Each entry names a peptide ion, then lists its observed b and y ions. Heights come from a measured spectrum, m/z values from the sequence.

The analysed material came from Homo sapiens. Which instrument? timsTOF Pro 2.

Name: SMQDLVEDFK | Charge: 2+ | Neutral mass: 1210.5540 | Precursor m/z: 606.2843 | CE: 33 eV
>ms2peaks
- 294.181 [51] y2
- 538.251 [35] y4
- 575.249 [37] b5
- 637.319 [46] y5
- 674.318 [100] b6
- 750.403 [44] y6
- 865.430 [87] y7
- 993.489 [57] y8
$$$$

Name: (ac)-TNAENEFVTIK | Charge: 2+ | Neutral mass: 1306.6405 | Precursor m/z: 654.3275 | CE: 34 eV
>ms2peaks
- 260.197 [39] y2
- 361.245 [67] y3
- 460.313 [42] y4
- 607.381 [33] y5
- 701.274 [55] b6
- 736.424 [40] y6
- 850.467 [45] y7
- 979.509 [39] y8
- 1048.458 [7] b9
- 1050.547 [100] y9
$$$$

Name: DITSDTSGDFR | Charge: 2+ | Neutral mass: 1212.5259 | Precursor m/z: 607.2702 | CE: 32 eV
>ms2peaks
- 322.187 [35] y2
- 417.198 [37] b4
- 437.214 [49] y3
- 494.236 [94] y4
- 532.225 [100] b5
- 581.268 [87] y5
- 633.273 [43] b6
- 682.315 [52] y6
- 797.342 [87] y7
- 884.374 [73] y8
- 985.422 [40] y9
$$$$